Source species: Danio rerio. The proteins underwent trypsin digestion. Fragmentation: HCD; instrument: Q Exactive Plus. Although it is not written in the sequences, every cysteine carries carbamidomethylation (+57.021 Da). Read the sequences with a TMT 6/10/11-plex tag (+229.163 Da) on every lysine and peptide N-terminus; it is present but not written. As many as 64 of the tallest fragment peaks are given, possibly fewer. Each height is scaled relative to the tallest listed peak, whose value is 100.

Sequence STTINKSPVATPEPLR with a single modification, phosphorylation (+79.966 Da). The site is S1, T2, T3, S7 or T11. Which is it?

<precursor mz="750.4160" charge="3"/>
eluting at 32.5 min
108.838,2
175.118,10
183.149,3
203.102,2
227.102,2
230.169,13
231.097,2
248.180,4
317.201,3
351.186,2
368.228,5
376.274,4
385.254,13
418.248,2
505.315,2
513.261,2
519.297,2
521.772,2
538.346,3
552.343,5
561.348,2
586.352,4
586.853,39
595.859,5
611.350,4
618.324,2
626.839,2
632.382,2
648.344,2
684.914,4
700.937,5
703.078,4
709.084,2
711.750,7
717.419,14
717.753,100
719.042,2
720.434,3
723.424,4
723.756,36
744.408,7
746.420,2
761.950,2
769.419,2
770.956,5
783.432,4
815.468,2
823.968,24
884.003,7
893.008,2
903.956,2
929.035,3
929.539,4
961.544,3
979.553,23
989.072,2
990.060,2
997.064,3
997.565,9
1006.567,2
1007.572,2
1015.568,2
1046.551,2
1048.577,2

With the modification on S7 there is a fit to b3+ at 519.297, b6++ at 552.343 and b5+ at 746.420; with it on T3 there is not. b10++ at 769.419, y7+ at 783.432 and y9+ at 979.553 can be matched with the modification on S7, but not with it on T11. When tested against b3+ at 519.297, b6++ at 552.343 and b5+ at 746.420, the placement at S7 holds and the placement at T2 does not. It sits on S7: STTINKS[Phospho]PVATPEPLR.

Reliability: near certain
Ions assigned: 175.118: y1+, 385.254: y3+, 611.350: y5+, 783.432: y7+, 979.553: y9+, 317.201: b1+, 418.248: b2+, 519.297: b3+, 632.382: b4+, 746.420: b5+, 552.343: b6++, 769.419: b10++, 368.228: y3-NH3+, 961.544: y9-H2O+, 1048.577: y10-H3PO4+, 586.853: b7-H3PO4++, 626.839: b7-H2O++, 684.914: b9-H3PO4++, 720.434: b10-H3PO4++, 770.956: b11-H3PO4++, 884.003: b13-H3PO4++, 989.072: b15-H3PO4++, 717.753: prec-H3PO4+++, 744.408: prec-H2O+++, 203.102: internal TT, 227.102: internal PE, 230.169: cleaved tag